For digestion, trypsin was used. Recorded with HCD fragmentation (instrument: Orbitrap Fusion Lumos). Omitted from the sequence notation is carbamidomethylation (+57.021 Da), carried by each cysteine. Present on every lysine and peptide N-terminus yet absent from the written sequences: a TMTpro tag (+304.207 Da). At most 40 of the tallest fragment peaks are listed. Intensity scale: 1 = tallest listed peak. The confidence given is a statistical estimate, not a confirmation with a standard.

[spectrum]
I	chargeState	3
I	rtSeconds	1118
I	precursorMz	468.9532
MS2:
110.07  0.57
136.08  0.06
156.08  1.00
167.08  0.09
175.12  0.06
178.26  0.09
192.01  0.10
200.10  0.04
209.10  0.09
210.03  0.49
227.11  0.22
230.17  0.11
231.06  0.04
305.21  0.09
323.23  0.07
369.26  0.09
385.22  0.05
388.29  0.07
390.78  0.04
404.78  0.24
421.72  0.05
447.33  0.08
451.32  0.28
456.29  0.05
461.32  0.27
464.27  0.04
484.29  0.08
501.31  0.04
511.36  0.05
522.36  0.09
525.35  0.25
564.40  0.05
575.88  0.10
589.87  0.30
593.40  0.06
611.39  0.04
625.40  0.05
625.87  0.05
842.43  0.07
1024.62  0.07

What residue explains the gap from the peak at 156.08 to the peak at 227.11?
The residue matching the gap of 71.03 is alanine (A), residue mass 71.04.

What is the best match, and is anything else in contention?
#1 KALQEAH	99%

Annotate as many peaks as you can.
156.08 (y1), 227.11 (y2), 369.26 (b1^2), 404.78 (b2^2), 461.32 (b3^2), 525.35 (b4^2), 589.87 (b5^2), 625.40 (b6^2), 209.10 (y2-H2O), 110.07 (imm(H)), 305.21 (intact tag)

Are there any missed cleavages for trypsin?
1, after K1.